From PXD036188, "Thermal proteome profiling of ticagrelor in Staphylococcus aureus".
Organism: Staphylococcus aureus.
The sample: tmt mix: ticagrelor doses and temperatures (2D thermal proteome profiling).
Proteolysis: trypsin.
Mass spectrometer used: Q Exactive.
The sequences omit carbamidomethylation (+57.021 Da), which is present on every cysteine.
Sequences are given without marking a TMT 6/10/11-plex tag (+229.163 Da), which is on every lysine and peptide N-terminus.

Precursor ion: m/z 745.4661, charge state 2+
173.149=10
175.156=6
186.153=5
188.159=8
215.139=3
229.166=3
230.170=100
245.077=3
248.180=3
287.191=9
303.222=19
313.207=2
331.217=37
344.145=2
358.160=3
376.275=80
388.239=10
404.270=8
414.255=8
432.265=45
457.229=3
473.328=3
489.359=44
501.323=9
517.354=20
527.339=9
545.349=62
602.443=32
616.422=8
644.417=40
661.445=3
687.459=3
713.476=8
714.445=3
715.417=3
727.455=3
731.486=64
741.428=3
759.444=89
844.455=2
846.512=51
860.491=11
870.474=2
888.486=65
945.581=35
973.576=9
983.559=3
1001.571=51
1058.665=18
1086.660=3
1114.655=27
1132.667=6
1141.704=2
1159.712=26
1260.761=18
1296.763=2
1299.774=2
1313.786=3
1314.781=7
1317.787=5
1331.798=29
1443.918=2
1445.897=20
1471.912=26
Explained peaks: 376.275 [y1 +K], 489.359 [y2 +L], 602.443 [y3 +L], 731.486 [y4 +E], 846.512 [y5 +D], 945.581 [y6 +V], 1058.665 [y7 +L], 1159.712 [y8 +T], 331.217 [b1 +T], 432.265 [b2 +T], 545.349 [b3 +L], 644.417 [b4 +V], 759.444 [b5 +D], 888.486 [b6 +E], 1001.571 [b7 +L], 1114.655 [b8 +L], 713.476 [y4-H2O], 1141.704 [y8-H2O], 414.255 [b2-H2O], 527.339 [b3-H2O], 741.428 [b5-H2O], 870.474 [b6-H2O], 983.559 [b7-H2O], 303.222 [a1], 404.270 [a2], 517.354 [a3], 616.422 [a4], 860.491 [a6], 973.576 [a7], 1086.660 [a8], 215.139 [TL internal], 245.077 [DE internal], 344.145 [VDE internal], 358.160 [DEL internal], 457.229 [LVDE internal], 230.170 [intact tag]
Rank 1: TTLVDELLK - 99%
Mods: only the fixed ones
Elemental formula: C62[13C]8H122N12[15N]2O20
Monoisotopic mass: 1488.9169 Da
Bond coverage: 8 of 8
Measured neutral mass: 1488.918 Da
Stretches of unproven order: none